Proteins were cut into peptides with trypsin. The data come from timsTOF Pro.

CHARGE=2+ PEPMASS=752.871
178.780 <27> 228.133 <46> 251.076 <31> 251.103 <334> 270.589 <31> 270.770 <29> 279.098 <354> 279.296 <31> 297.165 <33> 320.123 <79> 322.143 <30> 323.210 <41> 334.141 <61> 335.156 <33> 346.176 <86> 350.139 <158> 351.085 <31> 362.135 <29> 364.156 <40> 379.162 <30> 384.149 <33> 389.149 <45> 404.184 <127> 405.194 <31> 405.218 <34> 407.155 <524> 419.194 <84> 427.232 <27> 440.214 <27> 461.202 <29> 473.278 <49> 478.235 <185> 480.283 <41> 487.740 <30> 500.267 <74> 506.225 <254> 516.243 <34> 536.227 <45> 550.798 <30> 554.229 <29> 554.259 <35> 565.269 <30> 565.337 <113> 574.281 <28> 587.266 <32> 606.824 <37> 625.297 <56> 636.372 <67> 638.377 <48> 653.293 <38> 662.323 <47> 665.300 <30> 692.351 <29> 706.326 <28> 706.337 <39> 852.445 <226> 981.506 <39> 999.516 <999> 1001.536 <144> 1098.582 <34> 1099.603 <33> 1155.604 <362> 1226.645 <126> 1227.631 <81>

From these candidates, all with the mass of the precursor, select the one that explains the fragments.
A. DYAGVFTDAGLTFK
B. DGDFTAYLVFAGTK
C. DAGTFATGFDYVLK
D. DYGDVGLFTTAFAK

A, which is DYAGVFTDAGLTFK. Tally of matched b and y ions: 13 for A, 0 for B, 0 for C and 2 for D.

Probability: 99%
Fragment annotation:
999.516,y9
407.155,b4
1155.604,y11
279.098,b2
251.103,a2
506.225,b5
852.445,y8
350.139,b3
1226.645,y12
565.337,y5
500.267,y9(2+)
636.372,y6
625.297,a6
228.133,AGV internal
389.149,b4-H2O
981.506,y9-H2O
653.293,b6
1098.582,y10
322.143,a3
379.162,a4